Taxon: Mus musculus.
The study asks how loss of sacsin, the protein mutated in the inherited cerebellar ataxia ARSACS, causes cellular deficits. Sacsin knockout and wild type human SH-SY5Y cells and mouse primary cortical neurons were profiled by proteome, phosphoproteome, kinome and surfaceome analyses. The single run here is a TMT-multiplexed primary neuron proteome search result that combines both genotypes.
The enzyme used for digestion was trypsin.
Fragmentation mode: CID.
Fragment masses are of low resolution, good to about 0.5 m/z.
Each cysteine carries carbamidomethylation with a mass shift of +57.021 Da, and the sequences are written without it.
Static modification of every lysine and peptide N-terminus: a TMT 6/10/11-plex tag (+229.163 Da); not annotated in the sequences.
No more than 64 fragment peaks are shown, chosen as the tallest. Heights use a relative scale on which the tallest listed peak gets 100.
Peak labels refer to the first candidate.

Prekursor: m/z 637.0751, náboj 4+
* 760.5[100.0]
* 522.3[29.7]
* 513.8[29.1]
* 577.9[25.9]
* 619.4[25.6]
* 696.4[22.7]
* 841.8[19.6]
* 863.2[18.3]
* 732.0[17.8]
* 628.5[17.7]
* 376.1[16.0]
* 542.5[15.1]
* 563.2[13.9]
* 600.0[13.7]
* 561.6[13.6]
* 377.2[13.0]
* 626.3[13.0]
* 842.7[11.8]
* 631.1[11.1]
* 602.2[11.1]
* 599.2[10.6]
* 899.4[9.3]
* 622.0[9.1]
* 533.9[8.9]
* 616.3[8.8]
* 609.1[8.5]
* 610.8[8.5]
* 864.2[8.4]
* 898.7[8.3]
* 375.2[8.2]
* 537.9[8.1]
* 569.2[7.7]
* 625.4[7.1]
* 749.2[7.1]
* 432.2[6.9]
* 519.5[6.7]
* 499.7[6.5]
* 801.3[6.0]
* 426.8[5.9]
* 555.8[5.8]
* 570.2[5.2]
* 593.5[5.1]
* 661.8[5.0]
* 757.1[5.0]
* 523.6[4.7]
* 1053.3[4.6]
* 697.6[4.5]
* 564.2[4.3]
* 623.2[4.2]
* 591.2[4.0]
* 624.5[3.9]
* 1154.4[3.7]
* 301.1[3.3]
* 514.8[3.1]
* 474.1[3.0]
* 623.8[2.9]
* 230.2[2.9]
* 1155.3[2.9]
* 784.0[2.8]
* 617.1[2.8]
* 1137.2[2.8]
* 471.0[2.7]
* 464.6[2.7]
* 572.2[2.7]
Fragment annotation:
- 522.3: y4
- 1053.3: y8
- 591.2: y9 2+
- 696.4: y11 2+
- 732.0: y12 2+
- 760.5: y13 2+
- 841.8: y14 2+
- 561.6: y14 3+
- 898.7: y15 2+
- 563.2: b3
- 863.2: b5
- 513.8: b6 2+
- 1154.4: b8
- 577.9: b8 2+
- 564.2: b3 isotope
- 864.2: b5 isotope
- 1155.3: b8 isotope
Best match: GYIWNYGALPQTWEDPHLR
Chance of being right: 0.98
Modified residues: only the fixed ones
Calculated monoisotopic mass: 2544.2753 Da
Explained intensity: 48%
Bond coverage: 9 of 18
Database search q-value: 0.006
Protein's organism: Mus musculus
Neutral mass: 2544.271 Da
Order taken from the database: G1-I3, L9-P10, T12-D15, P16-R19